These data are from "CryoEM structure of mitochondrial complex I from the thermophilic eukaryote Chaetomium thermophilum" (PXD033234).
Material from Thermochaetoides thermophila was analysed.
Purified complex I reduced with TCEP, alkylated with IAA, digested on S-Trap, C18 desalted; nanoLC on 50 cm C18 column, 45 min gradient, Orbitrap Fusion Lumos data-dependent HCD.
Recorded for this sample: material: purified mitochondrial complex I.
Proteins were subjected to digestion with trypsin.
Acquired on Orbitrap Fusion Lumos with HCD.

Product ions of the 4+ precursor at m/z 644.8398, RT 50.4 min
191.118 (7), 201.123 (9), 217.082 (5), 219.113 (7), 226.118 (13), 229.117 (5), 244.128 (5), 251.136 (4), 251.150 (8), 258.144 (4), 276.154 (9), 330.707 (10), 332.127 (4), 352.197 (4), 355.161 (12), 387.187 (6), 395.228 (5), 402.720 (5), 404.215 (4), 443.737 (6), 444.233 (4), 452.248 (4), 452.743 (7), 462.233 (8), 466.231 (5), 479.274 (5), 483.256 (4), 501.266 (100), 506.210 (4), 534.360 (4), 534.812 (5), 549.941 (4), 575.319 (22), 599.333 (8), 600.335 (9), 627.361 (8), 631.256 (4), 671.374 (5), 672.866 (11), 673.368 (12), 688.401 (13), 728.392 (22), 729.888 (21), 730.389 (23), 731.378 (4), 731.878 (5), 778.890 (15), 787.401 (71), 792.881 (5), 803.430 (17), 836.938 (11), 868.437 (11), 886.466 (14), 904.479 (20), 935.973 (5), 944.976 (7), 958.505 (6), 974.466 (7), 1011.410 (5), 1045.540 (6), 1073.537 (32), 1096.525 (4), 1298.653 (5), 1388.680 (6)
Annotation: 191.118 (a2); 201.123 (int(TV)); 217.082 (int(DT)); 219.113 (b2); 226.118 (int(PQ)); 229.117 (int(DL)); 244.128 (int(KD)); 251.136 (y4++); 258.144 (y2-H2O); 276.154 (y2); 355.161 (int(PQE)); 387.187 (y3-NH3); 404.215 (y3); 443.737 (b8-H2O++); 444.233 (b8-NH3++); 452.743 (b8++); 462.233 (b4); 483.256 (y4-H2O); 501.266 (y4); 534.812 (y10++); 575.319 (b5); 599.333 (y11++); 600.335 (y5); 671.374 (y6); 672.866 (y12++); 673.368 (y12++ iso1); 688.401 (b6); 728.392 (y7); 729.888 (y13++); 730.389 (y13++ iso1); 778.890 (y14-NH3++); 787.401 (y14++); 803.430 (b7); 836.938 (y15++); 868.437 (b15++); 886.466 (b8-H2O); 904.479 (b8); 935.973 (y17-H2O++); 944.976 (y17++)
Rank 1: FAKDLLDTVDNFERALGAVPQEK
Est. probability: 0.99
Molecular formula: C115H182N30O37 | Calculated monoisotopic mass: 2575.3282 Da | Cleavages seen: 18 of 22 | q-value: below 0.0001 | Source protein: GrpE protein homolog (CTHT_0016060, G0S257) | Residues: 146-168 | Residues the ladder does not order: F1-A2, K3-D4, R14-A15, E22-K23